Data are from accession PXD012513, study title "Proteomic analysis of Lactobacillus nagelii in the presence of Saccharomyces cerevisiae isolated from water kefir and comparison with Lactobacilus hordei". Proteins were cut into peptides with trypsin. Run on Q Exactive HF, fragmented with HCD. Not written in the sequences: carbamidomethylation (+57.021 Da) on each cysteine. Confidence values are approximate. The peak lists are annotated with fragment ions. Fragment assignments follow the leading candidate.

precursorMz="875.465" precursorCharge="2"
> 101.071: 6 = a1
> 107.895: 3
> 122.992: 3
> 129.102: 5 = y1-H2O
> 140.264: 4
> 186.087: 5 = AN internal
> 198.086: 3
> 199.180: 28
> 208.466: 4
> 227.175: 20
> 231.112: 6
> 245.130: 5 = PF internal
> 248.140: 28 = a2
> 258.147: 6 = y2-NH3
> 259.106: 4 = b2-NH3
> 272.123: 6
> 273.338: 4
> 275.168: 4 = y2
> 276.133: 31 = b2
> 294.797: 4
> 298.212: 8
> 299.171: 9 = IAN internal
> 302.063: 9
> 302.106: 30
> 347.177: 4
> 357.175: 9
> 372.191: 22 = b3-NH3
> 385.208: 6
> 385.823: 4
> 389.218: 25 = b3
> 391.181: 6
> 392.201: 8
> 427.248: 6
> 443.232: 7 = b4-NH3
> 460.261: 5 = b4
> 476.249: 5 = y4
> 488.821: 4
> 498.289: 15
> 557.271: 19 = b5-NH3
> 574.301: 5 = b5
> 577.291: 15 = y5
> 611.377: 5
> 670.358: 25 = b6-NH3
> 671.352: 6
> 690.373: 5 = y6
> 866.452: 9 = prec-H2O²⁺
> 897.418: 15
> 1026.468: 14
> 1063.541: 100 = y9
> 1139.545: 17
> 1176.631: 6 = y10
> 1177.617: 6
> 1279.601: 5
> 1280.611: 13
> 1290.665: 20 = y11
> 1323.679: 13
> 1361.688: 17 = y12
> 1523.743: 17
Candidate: QFIANLPFELTNSQK [99%]
Mods: none; Chemical formula: C80H124N20O24; Calculated mass: 1748.9097 Da; Bond coverage: 9 of 14; Protein match: ATP-dependent DNA helicase RecG (BSQ49_07605, A0A3Q8CYU2); Position in protein: 245-259; Protein's organism: Liquorilactobacillus hordei; Neutral mass: 1748.915 Da; Residues whose order the peaks leave open: Q1-F2, P7-E9, N12-S13, Q14-K15
Probable co-eluting peptide: IIAEALLEYETLDEK [z=2] - b2 at 227.18 | b3 at 298.21 | y3 at 391.18 | b5 at 498.29 | b6 at 611.38 | y7 at 897.42 | y9 at 1139.55 | y13 at 1523.74